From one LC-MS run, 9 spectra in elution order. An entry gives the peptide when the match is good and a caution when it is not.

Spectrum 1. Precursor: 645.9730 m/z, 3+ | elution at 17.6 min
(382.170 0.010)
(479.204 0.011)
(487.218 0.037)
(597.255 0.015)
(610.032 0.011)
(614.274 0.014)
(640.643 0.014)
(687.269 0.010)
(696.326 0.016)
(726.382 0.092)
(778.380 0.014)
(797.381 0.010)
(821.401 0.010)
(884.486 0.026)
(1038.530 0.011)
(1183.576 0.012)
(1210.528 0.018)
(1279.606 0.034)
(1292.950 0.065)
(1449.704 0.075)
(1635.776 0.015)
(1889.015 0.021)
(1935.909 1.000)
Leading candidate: YSKWGGSSEEVPGGPWGR
Conf.: 55%
Fragment ions: 597.255 = b11-17^2; 726.382 = y7; 1210.528 = b11; 1935.909 = precursor

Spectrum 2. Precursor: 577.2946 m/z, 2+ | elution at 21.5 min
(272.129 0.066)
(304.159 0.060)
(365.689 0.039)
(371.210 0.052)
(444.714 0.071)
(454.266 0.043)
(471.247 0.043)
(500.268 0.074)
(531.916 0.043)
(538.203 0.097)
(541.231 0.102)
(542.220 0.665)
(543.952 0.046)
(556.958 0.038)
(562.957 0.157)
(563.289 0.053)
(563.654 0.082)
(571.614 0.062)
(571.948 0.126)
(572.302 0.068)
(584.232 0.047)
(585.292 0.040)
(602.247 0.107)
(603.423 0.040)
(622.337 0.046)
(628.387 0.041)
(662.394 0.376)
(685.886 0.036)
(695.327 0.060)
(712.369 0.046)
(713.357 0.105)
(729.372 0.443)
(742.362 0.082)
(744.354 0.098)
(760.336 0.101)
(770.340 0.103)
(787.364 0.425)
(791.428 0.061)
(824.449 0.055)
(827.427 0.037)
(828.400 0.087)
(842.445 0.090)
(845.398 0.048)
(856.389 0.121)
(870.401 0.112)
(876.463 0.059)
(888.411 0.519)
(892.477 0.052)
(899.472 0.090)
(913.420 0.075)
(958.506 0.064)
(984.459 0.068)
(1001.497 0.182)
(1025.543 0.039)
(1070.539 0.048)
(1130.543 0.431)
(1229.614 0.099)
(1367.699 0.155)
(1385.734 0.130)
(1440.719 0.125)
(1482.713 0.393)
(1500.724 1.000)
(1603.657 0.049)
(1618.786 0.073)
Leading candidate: SSSTEPPPPVR
Conf.: 90%
Fragment ions: 662.394 = y6; 791.428 = y7; 892.477 = y8

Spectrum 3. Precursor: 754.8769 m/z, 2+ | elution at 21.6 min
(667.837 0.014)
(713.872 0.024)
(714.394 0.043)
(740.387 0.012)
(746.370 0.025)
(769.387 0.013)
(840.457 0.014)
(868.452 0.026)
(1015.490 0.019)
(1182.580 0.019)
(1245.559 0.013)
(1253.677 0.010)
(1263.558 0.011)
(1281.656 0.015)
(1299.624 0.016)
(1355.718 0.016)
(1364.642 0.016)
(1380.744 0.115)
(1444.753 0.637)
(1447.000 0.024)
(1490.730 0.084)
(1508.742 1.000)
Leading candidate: QRVQEQVM[Oxidation]M[Oxidation]TVK
Conf.: 90%
Fragment ions: 746.370 = precursor-17^2; 769.387 = b6; 868.452 = b7; 1015.490 = b8; 1245.559 = b10-18; 1263.558 = b10

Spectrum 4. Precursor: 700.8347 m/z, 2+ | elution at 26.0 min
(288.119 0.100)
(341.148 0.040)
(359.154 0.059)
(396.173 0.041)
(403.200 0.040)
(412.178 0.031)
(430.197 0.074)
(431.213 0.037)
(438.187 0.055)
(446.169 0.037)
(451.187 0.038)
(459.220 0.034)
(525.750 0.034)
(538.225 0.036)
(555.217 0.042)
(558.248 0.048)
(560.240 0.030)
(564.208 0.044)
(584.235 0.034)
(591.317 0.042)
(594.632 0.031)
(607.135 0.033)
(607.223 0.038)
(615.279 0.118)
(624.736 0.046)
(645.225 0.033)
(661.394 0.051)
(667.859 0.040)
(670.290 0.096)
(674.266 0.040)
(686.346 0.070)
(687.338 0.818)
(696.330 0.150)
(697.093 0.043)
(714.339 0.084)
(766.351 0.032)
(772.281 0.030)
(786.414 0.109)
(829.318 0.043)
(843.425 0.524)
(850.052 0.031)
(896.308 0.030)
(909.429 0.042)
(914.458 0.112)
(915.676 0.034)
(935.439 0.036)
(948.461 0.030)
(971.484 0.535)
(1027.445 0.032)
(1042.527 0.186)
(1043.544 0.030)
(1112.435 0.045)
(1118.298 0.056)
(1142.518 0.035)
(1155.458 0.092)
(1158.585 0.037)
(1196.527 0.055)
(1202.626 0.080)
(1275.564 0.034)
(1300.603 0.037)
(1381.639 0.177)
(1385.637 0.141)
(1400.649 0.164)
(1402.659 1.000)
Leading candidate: GETAAGAGVPGEATGR
Conf.: 90%
Fragment ions: 288.119 = b3; 341.148 = b4-18; 359.154 = b4; 412.178 = b5-18; 430.197 = b5; 558.248 = b7; 615.279 = b8; 686.346 = a9; 687.338 = y7; 696.330 = b9-18; 714.339 = b9; 786.414 = y8; 843.425 = y9; 914.458 = y10; 971.484 = y11; 1042.527 = y12

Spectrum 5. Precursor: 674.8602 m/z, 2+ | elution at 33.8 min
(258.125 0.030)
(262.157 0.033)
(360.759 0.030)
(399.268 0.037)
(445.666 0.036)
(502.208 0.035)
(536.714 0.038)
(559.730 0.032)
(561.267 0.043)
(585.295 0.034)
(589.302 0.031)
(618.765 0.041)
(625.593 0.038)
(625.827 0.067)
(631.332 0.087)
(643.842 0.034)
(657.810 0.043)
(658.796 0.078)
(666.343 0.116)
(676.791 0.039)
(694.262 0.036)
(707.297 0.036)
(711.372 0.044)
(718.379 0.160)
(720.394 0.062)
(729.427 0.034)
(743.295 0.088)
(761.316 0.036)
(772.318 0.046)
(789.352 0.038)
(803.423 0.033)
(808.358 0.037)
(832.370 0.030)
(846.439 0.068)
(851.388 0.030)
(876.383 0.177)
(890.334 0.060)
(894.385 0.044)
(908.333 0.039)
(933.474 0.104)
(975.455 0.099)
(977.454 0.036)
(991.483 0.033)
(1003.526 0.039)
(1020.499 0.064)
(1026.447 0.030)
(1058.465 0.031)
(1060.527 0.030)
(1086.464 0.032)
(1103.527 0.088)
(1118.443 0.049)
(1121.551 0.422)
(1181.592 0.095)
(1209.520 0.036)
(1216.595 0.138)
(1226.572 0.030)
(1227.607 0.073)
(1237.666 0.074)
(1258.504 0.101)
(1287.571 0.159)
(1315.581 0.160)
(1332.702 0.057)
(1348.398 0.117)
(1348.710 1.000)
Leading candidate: VKTSSQPGFLER
Conf.: 90%
Fragment ions: 561.267 = y10^2; 631.332 = b6; 666.343 = precursor-17^2; 711.372 = b7-17; 718.379 = y6; 846.439 = y7; 933.474 = y8; 1020.499 = y9; 1103.527 = y10-18; 1121.551 = y10; 1348.710 = precursor

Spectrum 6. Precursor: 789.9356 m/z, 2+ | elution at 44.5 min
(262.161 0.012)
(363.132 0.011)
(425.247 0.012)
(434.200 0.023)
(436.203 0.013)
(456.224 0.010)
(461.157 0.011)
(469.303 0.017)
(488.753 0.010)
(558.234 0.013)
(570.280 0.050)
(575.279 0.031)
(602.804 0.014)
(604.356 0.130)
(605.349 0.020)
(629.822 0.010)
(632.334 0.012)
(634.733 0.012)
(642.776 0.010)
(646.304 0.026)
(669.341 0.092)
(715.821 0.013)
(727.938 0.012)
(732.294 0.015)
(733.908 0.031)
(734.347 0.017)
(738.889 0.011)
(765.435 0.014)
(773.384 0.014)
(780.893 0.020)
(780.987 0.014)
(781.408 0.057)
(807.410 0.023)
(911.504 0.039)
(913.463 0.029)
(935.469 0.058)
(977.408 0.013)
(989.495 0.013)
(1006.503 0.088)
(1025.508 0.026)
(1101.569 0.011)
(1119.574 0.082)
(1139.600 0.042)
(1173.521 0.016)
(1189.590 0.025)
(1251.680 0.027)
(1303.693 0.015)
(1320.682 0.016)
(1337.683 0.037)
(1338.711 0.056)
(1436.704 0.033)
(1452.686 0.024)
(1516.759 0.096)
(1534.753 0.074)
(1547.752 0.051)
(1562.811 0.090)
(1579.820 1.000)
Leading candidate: LKAQLNELVNSHGR
Conf.: 90%
Fragment ions: 456.224 = y4; 570.280 = y5; 669.341 = y6; 1025.508 = y9; 1320.682 = y12-17; 1337.683 = y12
Probably mixed in: TM[Oxidation]NVLAESDPGFKR (2+, m/z 790.88): 363.132 = b3; 575.279 = b5; 604.356 = y5; 1119.574 = y10

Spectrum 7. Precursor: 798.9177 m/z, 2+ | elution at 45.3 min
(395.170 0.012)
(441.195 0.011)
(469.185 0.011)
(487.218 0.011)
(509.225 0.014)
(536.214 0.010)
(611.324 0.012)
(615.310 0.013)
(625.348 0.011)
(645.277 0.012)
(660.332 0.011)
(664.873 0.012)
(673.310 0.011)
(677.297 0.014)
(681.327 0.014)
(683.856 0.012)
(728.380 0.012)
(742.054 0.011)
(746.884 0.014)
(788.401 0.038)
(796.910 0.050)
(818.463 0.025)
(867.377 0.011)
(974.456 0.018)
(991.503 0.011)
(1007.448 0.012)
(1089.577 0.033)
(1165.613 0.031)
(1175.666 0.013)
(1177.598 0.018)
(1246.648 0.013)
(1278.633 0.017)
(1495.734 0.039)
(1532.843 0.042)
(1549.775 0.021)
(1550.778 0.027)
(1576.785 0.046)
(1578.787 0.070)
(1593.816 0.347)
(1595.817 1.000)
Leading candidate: NKYGM[Oxidation]VAQVTQTLK
Conf.: 60%
Fragment ions: 660.332 = b12-18^2

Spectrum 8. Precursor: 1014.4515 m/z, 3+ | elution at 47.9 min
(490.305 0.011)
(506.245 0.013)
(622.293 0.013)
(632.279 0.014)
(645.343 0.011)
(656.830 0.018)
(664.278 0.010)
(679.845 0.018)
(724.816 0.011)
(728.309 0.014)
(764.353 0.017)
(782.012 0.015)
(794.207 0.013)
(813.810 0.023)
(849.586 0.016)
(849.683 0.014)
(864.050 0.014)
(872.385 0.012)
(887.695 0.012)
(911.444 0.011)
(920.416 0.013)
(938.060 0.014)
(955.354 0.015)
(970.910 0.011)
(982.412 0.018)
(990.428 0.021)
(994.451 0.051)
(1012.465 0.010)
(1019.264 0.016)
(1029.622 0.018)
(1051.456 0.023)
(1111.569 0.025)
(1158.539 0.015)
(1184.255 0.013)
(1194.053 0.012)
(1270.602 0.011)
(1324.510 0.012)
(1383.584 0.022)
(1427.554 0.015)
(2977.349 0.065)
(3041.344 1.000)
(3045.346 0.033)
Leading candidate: SQEM[Oxidation]VHLVNKESSETPDQFM[Oxidation]TADETR
Conf.: 60%
Fragment ions: 728.309 = b6; 994.451 = y17^2; 1051.456 = y18^2; 1383.584 = b24^2; 3041.344 = precursor

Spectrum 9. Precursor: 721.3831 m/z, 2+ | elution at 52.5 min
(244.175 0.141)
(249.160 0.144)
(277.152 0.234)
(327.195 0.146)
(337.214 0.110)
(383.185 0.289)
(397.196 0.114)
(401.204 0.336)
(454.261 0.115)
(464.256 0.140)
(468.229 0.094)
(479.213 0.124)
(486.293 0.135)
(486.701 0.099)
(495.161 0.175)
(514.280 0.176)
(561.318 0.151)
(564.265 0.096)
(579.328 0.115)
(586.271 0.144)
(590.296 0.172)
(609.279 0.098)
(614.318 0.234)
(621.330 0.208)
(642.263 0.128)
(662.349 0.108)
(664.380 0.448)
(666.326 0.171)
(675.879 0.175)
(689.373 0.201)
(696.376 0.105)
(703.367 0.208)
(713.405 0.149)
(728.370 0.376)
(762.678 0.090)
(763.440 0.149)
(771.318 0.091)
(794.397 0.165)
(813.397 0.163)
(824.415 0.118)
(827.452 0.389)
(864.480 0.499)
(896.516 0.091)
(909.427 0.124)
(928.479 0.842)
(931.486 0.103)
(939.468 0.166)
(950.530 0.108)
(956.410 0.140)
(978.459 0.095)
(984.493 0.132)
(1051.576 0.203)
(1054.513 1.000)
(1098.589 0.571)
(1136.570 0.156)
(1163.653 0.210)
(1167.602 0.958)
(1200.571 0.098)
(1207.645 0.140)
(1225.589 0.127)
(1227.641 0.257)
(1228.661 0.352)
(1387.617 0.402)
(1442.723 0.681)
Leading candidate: TIEGITVTVHM[Oxidation]PK
Conf.: 99%
Fragment ions: 383.185 = b4-18; 401.204 = b4; 464.256 = y4-64; 514.280 = b5; 614.318 = y11^2; 662.349 = y12-17^2; 696.376 = b7-18; 728.370 = y6; 763.440 = y7-64; 827.452 = y7; 896.516 = b9-18; 928.479 = y8; 1051.576 = b10; 1098.589 = y10; 1227.641 = y11

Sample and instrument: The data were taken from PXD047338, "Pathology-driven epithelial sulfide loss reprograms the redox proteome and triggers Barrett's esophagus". Origin (species): Homo sapiens. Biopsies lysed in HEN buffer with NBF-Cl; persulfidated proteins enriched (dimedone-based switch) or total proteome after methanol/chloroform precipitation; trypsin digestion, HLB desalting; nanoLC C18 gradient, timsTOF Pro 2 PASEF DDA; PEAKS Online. Sample conditions: material: esophageal biopsy. The sample was digested using trypsin. Note that the instrument was timsTOF Pro 2.